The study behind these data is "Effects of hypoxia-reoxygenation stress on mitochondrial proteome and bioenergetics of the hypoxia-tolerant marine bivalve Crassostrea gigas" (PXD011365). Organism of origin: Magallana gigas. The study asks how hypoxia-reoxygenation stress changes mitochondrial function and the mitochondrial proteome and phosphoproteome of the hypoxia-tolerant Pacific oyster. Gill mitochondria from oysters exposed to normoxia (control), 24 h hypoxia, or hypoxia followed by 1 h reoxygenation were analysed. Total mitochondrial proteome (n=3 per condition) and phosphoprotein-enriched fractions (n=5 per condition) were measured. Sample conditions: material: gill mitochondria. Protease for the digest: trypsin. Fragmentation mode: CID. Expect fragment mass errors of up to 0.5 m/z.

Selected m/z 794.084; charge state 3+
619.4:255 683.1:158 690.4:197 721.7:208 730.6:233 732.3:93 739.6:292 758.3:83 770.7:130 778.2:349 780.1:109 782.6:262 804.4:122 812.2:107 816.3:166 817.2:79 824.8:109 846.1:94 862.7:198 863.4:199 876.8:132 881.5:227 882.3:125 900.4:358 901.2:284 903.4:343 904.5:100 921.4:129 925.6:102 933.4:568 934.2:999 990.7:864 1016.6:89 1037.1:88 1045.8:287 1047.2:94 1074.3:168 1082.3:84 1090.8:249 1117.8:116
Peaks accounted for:
934.2  y17²⁺
990.7  y18²⁺
903.4  y9
739.6  b13²⁺
1045.8  b19²⁺
619.4  y6
1090.8  y20²⁺
730.6  y14²⁺ or b13-H2O²⁺
881.5  b16²⁺
690.4  y7
1074.3  b20²⁺
683.1  b12²⁺
876.8  y16²⁺
921.4  b8
804.4  y8
1117.8  b21²⁺
812.2  y15²⁺
904.5  y9+i
846.1  b15²⁺
1047.2  y19²⁺
1016.6  y10
758.3  b7
Interpretation: ISSLLDEYPKAFIVNADNVGSK
Assignment confidence: 99%
Matched intensity: 60%
Cleavages seen: 15 of 21
From protein: 60S acidic ribosomal protein P0 (CGI_10010682, K1QWX2)
Protein's organism: Magallana gigas
Observed mass: 2379.230 Da